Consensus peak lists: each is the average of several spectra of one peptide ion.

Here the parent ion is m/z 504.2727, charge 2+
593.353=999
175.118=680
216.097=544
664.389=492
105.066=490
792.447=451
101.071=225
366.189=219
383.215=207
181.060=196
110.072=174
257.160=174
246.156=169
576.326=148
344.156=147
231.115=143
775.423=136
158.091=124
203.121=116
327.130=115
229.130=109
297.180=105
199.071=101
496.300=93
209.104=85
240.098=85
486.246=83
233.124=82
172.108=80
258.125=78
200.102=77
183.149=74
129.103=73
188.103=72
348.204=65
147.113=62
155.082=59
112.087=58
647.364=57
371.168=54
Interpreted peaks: 101.071 Q immonium, 110.072 H immonium, 112.087 R-NH3 immonium, 158.091 y1-NH3, 172.108 internal-QA-CO, 175.118 y1, 188.103 a2, 199.071 b2-NH3, 200.102 internal-QA, 209.104 internal-HA, 216.097 b2, 229.130 y2-NH3, 246.156 y2, 297.180 y5++, 327.130 b3-NH3, 344.156 b3, 348.204 internal-PIH, 366.189 y3-NH3, 383.215 y3, 496.300 y4, 576.326 y5-NH3, 593.353 y5, 647.364 y6-NH3, 664.389 y6, 775.423 y7-NH3, 792.447 y7
Candidates:
* SQQAPIHAR | 99%
Chemical formula: C42H70N16O13
Protein match: Flagellar assembly protein FliH (fliH, P31068)
Stretches of unproven order: S1-Q2

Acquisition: The sample analysed here came from Escherichia coli. Fragment ions were generated by HCD.